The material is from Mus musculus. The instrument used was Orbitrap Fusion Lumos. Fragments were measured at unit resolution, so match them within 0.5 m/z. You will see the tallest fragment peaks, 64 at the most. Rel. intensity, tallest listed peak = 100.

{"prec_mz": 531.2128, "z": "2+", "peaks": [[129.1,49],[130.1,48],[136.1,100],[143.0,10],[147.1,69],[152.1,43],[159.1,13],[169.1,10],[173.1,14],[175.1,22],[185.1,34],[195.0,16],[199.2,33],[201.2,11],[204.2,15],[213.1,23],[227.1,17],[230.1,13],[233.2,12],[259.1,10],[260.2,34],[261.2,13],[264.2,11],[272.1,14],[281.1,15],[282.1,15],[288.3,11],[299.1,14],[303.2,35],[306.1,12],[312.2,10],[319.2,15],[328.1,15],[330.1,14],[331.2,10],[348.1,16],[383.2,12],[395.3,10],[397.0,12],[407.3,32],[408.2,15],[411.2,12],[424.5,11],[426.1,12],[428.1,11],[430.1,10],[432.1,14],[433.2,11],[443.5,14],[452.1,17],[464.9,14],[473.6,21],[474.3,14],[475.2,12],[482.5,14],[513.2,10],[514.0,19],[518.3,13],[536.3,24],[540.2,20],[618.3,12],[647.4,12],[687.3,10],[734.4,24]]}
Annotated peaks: 147.1: y1 +K, 260.2: y2 +L, 407.3: y3 +F, 536.3: y4 +E, 230.1: b2 +DN, 397.0: b3 +S[Phospho], 129.1: y1-18, 734.4: y6-98, 213.1: b2-17, 299.1: b3-98, 428.1: b4-98, 482.5: precursor-98^2+
Ranking:
1. DNS[Phospho]EEFLK (confident, 99%)
Modifications: phosphorylation on S3 | Precursor mass error: -0.4 ppm | Bond coverage: 6 of 7 | From protein: Ataxin-2 (Atxn2, O70305)